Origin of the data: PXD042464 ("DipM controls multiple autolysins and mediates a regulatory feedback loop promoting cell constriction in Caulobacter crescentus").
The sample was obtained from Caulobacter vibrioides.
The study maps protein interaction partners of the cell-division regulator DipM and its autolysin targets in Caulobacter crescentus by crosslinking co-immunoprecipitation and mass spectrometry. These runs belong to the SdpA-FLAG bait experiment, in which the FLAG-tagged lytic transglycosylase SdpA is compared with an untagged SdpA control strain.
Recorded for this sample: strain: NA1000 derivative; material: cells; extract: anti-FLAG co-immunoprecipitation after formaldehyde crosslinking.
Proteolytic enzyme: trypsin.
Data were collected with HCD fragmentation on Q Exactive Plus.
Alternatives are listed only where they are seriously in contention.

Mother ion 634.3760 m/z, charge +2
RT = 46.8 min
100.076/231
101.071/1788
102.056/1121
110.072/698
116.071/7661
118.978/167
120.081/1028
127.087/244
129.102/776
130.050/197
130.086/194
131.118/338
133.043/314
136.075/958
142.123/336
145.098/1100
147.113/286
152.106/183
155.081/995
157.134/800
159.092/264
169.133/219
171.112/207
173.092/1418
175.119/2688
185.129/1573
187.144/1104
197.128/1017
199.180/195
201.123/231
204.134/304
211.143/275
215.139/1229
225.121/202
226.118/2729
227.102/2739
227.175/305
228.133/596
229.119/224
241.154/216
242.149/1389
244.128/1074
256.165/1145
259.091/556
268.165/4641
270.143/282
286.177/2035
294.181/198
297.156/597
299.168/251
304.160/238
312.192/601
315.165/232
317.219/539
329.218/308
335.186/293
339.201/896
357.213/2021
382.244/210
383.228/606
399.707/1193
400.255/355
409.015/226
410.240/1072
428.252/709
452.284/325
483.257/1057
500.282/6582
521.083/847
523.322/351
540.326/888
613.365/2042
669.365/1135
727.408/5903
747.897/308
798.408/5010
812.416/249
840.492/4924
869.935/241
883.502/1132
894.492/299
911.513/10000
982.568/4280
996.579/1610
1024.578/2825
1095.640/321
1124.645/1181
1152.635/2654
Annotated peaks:
* 175.12 = y1
* 304.16 = y2
* 500.28 = y4
* 613.37 = y5
* 727.41 = y6
* 840.49 = y7
* 982.57 = y9
* 1095.64 = y10
* 173.09 = b2
* 286.18 = b3
* 357.21 = b4
* 428.25 = b5
* 483.26 = y4-NH3
* 155.08 = b2-H2O
* 268.17 = b3-H2O
* 339.20 = b4-H2O
* 410.24 = b5-H2O
* 523.32 = b6-H2O
* 145.10 = a2
* 329.22 = a4
* 400.26 = a5
* 157.13 = int. LA-CO
* 169.13 = int. PV-CO
* 185.13 = int. LA
* 187.14 = int. TL-CO
* 197.13 = int. PV
* 201.12 = int. VE-CO
* 211.14 = int. IP
* 215.14 = int. TL
* 228.13 = int. LN
* 229.12 = int. VE
* 256.17 = int. LAA
* 102.06 = imm E
Best match: ATLAALNIPVER
Assignment confidence: fairly confident
Mods: none; Precursor mass error: +6.2 ppm; Backbone bonds with an ion: 9 of 11; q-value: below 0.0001; Source protein: L,D-transpeptidase LdtD (ldtD, A0A0H3C6Z6); Residues: 255-266; Protein's organism: Caulobacter vibrioides; Measured neutral mass: 1266.737 Da
Another precursor seems to contribute: RAQALEELLQP (2+), giving y1 116.07, y2 244.13, b5 540.33, b6 669.37, b7 798.41, b9 1024.58, b10 1152.64